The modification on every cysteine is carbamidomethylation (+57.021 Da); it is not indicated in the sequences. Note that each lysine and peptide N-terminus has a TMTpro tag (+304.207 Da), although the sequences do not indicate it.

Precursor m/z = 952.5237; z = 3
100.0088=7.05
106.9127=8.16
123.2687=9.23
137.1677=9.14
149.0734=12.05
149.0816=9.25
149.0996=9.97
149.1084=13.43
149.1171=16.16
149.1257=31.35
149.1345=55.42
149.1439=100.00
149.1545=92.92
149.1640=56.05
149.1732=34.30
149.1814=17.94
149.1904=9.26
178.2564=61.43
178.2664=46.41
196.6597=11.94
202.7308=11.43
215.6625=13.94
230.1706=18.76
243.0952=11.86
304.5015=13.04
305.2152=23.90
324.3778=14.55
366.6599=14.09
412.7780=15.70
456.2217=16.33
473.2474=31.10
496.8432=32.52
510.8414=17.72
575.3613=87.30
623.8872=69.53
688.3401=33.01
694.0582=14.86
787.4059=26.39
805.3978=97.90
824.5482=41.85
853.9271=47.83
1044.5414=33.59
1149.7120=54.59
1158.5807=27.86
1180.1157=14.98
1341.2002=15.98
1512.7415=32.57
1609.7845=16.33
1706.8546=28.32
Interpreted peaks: 473.2474 -> y4, 688.3401 -> y6, 787.4059 -> y7, 1044.5414 -> y10, 1158.5807 -> y11, 1512.7415 -> y14, 1609.7845 -> y15, 805.3978 -> y15 2+, 1706.8546 -> y16, 853.9271 -> y16 2+, 824.5482 -> b2, 412.7780 -> b2 2+, 510.8414 -> b4 2+, 1149.7120 -> b5, 575.3613 -> b5 2+, 623.8872 -> b6 2+, 456.2217 -> y4-NH3, 305.2152 -> tag ion
Best candidate: SKPVEPPPEQNGSIVSQPNSR [0.99]
PTMs: only the fixed ones
Formula: C111[13C]14H205N31[15N]4O40
Precursor error: +2.0 ppm
Intensity explained: 47%
Source protein: Synaptosomal-associated protein 29 (Snap29, Q9ERB0)
Position in protein: 125-145
Residues whose order the peaks leave open: S1-K2, P3-V4, P8-Q10, G12-I14, S16-Q17, P18-R21

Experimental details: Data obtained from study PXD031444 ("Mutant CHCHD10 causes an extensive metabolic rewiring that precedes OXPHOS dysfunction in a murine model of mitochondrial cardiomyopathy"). The sample analysed here came from Mus musculus. Peptides were generated by digestion with trypsin. The measurements used Orbitrap Fusion Lumos as the mass spectrometer and HCD for fragmentation.